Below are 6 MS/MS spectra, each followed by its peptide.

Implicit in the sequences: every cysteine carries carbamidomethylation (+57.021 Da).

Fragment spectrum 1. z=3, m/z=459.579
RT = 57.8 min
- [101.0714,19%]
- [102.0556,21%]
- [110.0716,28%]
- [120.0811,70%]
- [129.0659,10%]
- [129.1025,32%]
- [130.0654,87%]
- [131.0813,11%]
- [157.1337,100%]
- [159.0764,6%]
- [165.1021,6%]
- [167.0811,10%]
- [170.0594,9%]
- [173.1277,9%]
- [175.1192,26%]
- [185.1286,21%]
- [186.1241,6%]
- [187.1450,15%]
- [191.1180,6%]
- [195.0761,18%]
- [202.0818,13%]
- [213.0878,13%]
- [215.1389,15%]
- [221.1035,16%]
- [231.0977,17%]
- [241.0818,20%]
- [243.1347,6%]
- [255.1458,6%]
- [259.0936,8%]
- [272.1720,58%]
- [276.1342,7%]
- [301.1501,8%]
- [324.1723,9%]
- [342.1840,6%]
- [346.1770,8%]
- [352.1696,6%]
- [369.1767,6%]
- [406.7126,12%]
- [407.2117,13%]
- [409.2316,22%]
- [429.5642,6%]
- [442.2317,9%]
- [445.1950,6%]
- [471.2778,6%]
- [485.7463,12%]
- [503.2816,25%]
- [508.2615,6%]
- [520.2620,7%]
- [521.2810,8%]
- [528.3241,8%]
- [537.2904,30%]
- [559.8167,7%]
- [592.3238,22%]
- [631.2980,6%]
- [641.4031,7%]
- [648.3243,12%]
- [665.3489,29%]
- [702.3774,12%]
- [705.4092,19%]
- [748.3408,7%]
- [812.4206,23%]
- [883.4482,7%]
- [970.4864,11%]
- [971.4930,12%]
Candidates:
1. EELSNVLAAM[+15.9949]RK, 0.90
Explained peaks:
- 521.2810: y4
- 592.3238: y5
- 705.4092: y6
- 503.2816: y9++
- 559.8167: y10++
- 259.0936: b2
- 129.1025: y1-H2O
- 528.3241: y5-CH4SO
- 471.2778: y9-CH4SO++
- 241.0818: b2-H2O
- 102.0556: a1
- 231.0977: a2

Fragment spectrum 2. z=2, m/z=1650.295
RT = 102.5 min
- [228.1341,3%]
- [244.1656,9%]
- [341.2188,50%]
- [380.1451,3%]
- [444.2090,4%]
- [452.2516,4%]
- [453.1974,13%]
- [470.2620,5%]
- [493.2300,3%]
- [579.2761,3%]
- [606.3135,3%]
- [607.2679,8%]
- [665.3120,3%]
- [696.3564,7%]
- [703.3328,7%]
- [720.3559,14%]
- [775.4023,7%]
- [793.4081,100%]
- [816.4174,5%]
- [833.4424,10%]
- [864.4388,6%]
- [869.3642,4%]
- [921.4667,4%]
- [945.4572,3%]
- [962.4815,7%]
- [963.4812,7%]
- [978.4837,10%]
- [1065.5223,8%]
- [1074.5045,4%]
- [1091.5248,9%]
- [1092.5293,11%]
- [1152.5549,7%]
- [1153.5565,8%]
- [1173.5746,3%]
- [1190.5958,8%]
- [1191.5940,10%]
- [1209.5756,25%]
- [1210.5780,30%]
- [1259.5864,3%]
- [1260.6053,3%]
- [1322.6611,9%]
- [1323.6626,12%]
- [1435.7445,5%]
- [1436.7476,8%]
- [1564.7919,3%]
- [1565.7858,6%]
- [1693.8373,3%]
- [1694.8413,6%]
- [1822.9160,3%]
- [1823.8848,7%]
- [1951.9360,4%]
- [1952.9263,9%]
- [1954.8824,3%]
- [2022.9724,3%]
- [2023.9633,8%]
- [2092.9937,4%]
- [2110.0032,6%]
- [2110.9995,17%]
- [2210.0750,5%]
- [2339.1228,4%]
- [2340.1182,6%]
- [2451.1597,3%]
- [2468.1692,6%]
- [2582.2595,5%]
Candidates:
1. NITDYLIEEVSAEEEELLGSSGGAPPEEPPK, 0.99
Explained peaks:
- 244.1656: y2
- 341.2188: y3
- 470.2620: y4
- 696.3564: y6
- 793.4081: y7
- 864.4388: y8
- 921.4667: y9
- 978.4837: y10
- 1065.5223: y11
- 1152.5549: y12
- 1209.5756: y13
- 1322.6611: y14
- 1435.7445: y15
- 1564.7919: y16
- 1693.8373: y17
- 2022.9724: y20
- 2110.0032: y21
- 228.1341: b2
- 444.2090: b4
- 607.2679: b5
- 720.3559: b6
- 833.4424: b7
- 962.4815: b8
- 1091.5248: b9
- 1190.5958: b10
- 452.2516: y4-H2O
- 775.4023: y7-H2O
- 703.3328: b6-NH3
- 816.4174: b7-NH3
- 945.4572: b8-NH3
- 1074.5045: b9-NH3
- 1173.5746: b10-NH3
- 1260.6053: b11-NH3
- 579.2761: a5
- 380.1451: internal TDY
- 453.1974: internal PPEE
- 493.2300: internal ITDY
- 963.4812: b8 isotope
- 1092.5293: b9 isotope
- 1153.5565: y12 isotope
- 1191.5940: b10 isotope
- 1210.5780: y13 isotope
- 1323.6626: y14 isotope
- 1436.7476: y15 isotope
- 1565.7858: y16 isotope
- 1694.8413: y17 isotope

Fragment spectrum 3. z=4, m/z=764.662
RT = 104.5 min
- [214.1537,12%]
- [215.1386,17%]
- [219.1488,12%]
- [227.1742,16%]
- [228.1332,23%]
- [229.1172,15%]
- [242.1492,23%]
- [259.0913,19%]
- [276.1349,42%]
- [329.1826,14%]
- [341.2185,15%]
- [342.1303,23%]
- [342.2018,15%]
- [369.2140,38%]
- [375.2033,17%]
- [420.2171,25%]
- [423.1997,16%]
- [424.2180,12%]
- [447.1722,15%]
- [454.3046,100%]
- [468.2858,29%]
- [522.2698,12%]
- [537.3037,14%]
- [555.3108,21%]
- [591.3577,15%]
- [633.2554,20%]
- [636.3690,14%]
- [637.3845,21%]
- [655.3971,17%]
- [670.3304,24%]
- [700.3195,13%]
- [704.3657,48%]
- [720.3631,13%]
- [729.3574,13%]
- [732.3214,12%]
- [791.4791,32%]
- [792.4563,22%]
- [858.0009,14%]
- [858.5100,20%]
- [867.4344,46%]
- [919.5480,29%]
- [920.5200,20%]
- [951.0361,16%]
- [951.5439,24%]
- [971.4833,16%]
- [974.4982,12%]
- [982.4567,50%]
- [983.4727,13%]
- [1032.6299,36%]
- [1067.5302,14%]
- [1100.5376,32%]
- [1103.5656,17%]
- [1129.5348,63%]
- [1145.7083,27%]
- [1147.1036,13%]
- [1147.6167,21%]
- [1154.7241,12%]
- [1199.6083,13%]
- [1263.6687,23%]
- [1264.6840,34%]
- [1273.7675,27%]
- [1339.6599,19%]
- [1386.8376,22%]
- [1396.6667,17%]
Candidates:
1. GFAFVQLSSAM[+15.9949]DASQLLQILQSLHPPLK, 0.99
Explained peaks:
- 454.3046: y4
- 591.3577: y5
- 791.4791: y7
- 919.5480: y8
- 1032.6299: y9
- 1145.7083: y10
- 1273.7675: y11
- 637.3845: y11++
- 1386.8376: y12
- 858.0009: y15++
- 951.0361: y17++
- 1147.1036: y21++
- 276.1349: b3
- 423.1997: b4
- 522.2698: b5
- 329.1826: internal QLS
- 341.2185: internal VQL
- 375.2033: internal FVQ
- 858.5100: y15++ isotope
- 951.5439: y17++ isotope

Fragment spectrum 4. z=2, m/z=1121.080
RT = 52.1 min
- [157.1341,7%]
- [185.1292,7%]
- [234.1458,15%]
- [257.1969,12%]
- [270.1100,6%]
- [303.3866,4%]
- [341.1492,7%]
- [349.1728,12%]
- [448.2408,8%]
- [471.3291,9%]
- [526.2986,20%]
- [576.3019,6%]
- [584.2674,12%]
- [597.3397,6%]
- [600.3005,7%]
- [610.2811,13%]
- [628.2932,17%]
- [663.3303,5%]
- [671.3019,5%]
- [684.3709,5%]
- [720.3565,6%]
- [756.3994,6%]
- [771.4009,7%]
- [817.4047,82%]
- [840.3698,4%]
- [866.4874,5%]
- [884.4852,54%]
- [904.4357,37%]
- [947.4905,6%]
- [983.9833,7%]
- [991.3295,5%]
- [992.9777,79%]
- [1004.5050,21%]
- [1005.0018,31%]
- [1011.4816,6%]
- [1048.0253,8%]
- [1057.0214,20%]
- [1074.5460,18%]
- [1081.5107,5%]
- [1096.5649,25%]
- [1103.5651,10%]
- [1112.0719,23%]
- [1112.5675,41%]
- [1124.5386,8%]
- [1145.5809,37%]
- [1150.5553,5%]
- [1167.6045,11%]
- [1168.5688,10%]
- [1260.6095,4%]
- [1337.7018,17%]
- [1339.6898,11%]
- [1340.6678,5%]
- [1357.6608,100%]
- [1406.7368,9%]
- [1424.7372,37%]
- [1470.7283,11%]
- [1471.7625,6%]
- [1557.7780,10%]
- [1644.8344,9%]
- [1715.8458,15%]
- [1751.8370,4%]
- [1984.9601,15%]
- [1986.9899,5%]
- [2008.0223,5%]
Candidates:
1. KKPGDASSLPDAGLSPGSQVDSK, 0.99
Explained peaks:
- 234.1458: y2
- 349.1728: y3
- 448.2408: y4
- 576.3019: y5
- 663.3303: y6
- 720.3565: y7
- 817.4047: y8
- 904.4357: y9
- 1074.5460: y11
- 1145.5809: y12
- 1260.6095: y13
- 1357.6608: y14
- 1470.7283: y15
- 1557.7780: y16
- 1715.8458: y18
- 1984.9601: y21
- 992.9777: y21++
- 1057.0214: y22++
- 257.1969: b2
- 526.2986: b5
- 597.3397: b6
- 684.3709: b7
- 771.4009: b8
- 884.4852: b9
- 1096.5649: b11
- 1167.6045: b12
- 1337.7018: b14
- 1424.7372: b15
- 2008.0223: b21
- 1004.5050: b21++
- 1048.0253: b22++
- 983.9833: y21-H2O++
- 866.4874: b9-H2O
- 1406.7368: b15-H2O
- 1112.0719: p-H2O++
- 1112.5675: p-NH3++
- 270.1100: internal PGD
- 584.2674: internal PGSQVD
- 1005.0018: b21++ isotope

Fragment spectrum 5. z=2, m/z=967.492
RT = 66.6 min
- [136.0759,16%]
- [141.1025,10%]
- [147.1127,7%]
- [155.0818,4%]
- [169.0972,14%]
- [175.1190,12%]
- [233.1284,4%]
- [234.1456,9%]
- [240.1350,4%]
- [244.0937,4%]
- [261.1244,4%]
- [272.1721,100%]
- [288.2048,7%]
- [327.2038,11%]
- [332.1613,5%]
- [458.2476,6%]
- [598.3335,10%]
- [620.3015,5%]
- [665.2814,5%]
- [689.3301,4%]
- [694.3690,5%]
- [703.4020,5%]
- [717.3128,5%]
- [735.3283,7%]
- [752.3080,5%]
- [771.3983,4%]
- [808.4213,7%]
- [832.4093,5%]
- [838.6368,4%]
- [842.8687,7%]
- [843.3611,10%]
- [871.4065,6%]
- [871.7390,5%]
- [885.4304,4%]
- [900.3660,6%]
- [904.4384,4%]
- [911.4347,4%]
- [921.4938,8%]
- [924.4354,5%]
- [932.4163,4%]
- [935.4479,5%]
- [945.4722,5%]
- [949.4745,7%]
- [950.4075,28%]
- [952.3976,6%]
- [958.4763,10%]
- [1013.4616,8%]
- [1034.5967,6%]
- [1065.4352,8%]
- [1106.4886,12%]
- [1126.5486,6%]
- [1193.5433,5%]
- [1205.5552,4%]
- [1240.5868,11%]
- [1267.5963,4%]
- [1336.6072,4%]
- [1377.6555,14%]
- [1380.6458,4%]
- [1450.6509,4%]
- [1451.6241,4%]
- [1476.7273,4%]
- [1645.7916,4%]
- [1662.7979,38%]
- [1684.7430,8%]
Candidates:
1. VINMVHNLLSSHDSDPR, 0.90
Explained peaks:
- 175.1190: y1
- 272.1721: y2
- 900.3660: y8
- 1013.4616: y9
- 1126.5486: y10
- 1240.5868: y11
- 1377.6555: y12
- 689.3301: y12++
- 1476.7273: y13
- 327.2038: b3
- 458.2476: b4
- 694.3690: b6
- 808.4213: b7
- 921.4938: b8
- 1034.5967: b9
- 1662.7979: b15
- 1645.7916: b15-NH3
- 871.4065: b16-H2O++
- 958.4763: p-H2O++

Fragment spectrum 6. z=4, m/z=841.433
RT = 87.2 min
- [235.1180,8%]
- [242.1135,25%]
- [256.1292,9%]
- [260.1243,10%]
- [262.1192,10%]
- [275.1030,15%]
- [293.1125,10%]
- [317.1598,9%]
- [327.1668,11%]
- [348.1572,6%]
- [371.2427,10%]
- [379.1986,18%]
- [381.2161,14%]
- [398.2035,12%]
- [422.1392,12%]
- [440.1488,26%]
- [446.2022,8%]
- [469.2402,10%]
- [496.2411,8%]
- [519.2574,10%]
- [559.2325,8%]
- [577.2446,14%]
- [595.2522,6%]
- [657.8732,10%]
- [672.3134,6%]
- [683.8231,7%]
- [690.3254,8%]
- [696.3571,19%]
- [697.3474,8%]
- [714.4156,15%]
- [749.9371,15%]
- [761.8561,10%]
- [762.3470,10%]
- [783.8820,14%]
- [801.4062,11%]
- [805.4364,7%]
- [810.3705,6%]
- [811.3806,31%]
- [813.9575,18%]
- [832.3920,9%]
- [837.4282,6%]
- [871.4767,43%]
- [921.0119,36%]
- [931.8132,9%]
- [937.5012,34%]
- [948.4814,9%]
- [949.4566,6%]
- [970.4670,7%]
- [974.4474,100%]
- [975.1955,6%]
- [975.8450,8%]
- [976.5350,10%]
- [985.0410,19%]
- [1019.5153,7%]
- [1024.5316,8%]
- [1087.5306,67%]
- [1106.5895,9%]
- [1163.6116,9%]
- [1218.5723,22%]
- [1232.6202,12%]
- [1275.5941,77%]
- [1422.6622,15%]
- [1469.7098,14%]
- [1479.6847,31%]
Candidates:
1. [+42.0106]-SYM[+15.9949]LPHLHNGWQVDQAILSEEDRVVVIR, 0.90
Explained peaks:
- 657.8732: y11++
- 714.4156: y12++
- 749.9371: y13++
- 813.9575: y14++
- 871.4767: y15++
- 921.0119: y16++
- 985.0410: y17++
- 1106.5895: y19++
- 1163.6116: y20++
- 937.5012: y24+++
- 975.1955: y25+++
- 293.1125: b2
- 440.1488: b3
- 519.2574: b8++
- 761.8561: b12++
- 811.3806: b13++
- 805.4364: y14-NH3++
- 976.5350: y17-NH3++
- 275.1030: b2-H2O
- 422.1392: b3-H2O
- 1087.5306: b9-CH4SO

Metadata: Source organism: Homo sapiens. Sample details: material: anti-Flag immunoprecipitate from whole-cell lysate; extract: Flag affinity pull-down, SDS-PAGE gel bands. Cleaved with trypsin. Instrument: Q Exactive HF (fragmentation by HCD).